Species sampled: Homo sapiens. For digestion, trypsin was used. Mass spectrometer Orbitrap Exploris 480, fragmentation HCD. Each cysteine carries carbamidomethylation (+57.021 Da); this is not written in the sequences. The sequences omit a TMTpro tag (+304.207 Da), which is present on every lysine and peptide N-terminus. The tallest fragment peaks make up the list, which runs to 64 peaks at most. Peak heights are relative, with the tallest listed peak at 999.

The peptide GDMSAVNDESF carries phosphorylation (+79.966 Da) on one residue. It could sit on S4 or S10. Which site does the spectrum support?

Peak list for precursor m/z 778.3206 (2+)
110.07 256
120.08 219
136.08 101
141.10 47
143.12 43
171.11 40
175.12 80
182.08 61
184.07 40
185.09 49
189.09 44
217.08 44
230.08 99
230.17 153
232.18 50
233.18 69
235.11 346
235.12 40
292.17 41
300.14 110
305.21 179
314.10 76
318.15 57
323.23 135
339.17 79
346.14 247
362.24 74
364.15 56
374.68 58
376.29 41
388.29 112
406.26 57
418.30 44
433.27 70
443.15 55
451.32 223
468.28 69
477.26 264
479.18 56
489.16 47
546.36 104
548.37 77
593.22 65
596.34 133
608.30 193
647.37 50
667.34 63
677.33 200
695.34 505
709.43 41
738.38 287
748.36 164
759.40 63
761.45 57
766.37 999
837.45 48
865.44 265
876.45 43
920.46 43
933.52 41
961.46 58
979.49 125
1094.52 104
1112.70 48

Modification at S10 explains b4 at 695.34, b5 at 766.37 and b6 at 865.44; modification at S4 does not. The modification sits at S10, so the peptide is GDMSAVNDES(+79.97)F.

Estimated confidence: 99%
Assigned peaks: 120.08 immonium F, 143.12 internal AV-CO, 171.11 internal AV, 230.08 internal ND, 235.11 y2-H3PO4, 305.21 intact tag, 362.24 b1, 364.15 y3-H3PO4, 477.26 b2, 479.18 y4-H3PO4, 593.22 y5-H3PO4, 608.30 b3, 667.34 a4, 677.33 b4-H2O, 695.34 b4, 738.38 a5, 748.36 b5-H2O, 766.37 b5, 837.45 a6, 865.44 b6, 979.49 b7, 1094.52 b8